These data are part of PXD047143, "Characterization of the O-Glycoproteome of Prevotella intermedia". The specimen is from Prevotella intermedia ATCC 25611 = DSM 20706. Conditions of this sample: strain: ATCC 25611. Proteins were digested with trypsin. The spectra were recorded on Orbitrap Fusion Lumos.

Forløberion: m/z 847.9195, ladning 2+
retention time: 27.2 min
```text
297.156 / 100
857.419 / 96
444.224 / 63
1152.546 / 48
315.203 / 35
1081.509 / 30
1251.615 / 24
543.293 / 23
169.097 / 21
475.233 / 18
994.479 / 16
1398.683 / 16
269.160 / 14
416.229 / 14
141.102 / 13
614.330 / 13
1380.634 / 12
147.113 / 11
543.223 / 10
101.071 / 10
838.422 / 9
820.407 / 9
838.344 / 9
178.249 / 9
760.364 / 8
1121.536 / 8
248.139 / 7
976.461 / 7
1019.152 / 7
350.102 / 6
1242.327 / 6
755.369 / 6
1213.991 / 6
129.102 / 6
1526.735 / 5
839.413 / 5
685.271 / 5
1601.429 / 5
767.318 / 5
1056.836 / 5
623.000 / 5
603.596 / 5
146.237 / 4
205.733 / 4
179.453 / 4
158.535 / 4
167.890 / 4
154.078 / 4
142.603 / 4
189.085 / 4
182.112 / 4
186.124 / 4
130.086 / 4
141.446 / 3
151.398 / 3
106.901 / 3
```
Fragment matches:
| m/z | ion |
|---|---|
| 147.11 | y1 +K |
| 315.20 | y3 +PA |
| 475.23 | y4 +C[Carbamidomethyl] |
| 760.36 | y7 +GEV |
| 857.42 | y8 +P |
| 994.48 | y9 +H |
| 1081.51 | y10 +S |
| 1152.55 | y11 +A |
| 1251.62 | y12 +V |
| 1398.68 | y13 +F |
| 1526.74 | y14 +Q |
| 169.10 | b2 +[Delta:H(2)C(2)]-AA |
| 297.16 | b3 +Q |
| 444.22 | b4 +F |
| 543.29 | b5 +V |
| 614.33 | b6 +A |
| 838.42 | b8 +SH |
| 1121.54 | b11 +PGE |
| 1380.63 | b13 +VC[Carbamidomethyl] |
| 129.10 | y1-H2O |
| 130.09 | y1-NH3 |
| 976.46 | y9-H2O |
| 820.41 | b8-H2O |
| 141.10 | a2 |
| 269.16 | a3 |
| 416.23 | a4 |
| 839.41 | precursor-NH3^2 |
| 543.22 | int(PGEVC[Carbamidomethyl]) |
| 101.07 | immonium Q |
Top hit: [Delta:H(2)C(2)]-AAQFVASHPGEVC[Carbamidomethyl]PAK (90%)
Modifications: an acetaldehyde adduct on the N-terminus and carbamidomethylation on C13
Mass error: -0.1 ppm
Bond coverage: 12 of 15
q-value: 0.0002
Organism: Prevotella intermedia
Precursor neutral mass: 1693.824 Da
Stretches of unproven order: A1-A2, G10-E11, P14-A15